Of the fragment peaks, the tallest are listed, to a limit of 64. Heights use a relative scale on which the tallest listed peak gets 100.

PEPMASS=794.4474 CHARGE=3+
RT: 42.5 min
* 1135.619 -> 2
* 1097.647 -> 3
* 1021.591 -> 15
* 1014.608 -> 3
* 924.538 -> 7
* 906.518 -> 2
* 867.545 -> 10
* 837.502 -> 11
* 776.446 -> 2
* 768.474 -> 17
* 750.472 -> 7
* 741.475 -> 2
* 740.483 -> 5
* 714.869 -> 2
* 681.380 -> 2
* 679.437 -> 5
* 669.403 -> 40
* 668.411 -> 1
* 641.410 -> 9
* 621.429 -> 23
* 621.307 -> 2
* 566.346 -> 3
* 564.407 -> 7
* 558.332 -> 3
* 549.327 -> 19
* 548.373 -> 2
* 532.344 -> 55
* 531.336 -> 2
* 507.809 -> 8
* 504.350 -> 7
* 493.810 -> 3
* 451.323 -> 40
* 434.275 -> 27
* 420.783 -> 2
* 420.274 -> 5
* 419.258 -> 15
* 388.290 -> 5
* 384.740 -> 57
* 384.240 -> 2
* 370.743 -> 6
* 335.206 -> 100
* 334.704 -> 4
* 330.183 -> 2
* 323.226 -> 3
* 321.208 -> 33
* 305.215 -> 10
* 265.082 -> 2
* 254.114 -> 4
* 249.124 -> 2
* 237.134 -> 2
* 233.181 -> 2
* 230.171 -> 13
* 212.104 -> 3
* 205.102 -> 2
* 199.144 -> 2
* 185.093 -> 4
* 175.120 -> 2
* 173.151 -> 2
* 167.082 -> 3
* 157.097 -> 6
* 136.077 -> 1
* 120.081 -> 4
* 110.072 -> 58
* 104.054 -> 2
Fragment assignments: {"451.323": "y1", "564.407": "y2", "621.429": "y3", "750.472": "y4", "837.502": "y5", "924.538": "y6", "1021.591": "y7", "419.258": "b1", "532.344": "b2", "669.403": "b3", "335.206": "b3++", "768.474": "b4", "384.740": "b4++", "867.545": "b5", "434.275": "b5++", "1014.608": "b6", "507.809": "b6++", "558.332": "b7++", "906.518": "y6-H2O", "1097.647": "b7-H2O", "549.327": "b7-H2O++", "504.350": "a2", "641.410": "a3", "740.483": "a4", "157.097": "int. PS-CO", "167.082": "int. PS-H2O", "185.093": "int. PS", "199.144": "int. VV", "212.104": "int. NP", "237.134": "int. HV", "249.124": "int. FT", "104.054": "imm M", "110.072": "imm H", "120.081": "imm F", "305.215": "intact tag"}
Candidate peptides: {"(tmtpro)-NLHVVFTMNPSSEGLK(tmtpro)": 0.99}
Monoisotopic mass: 2380.3070 Da
Precursor mass error: +5.6 ppm
Matched intensity: 83%
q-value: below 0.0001
Species: Mus musculus
Stretches of unproven order: M8-N9

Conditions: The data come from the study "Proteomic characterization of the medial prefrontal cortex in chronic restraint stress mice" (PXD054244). Sample: Mus musculus. Cleaved with trypsin. Tandem mass spectra were obtained on Orbitrap Fusion Lumos.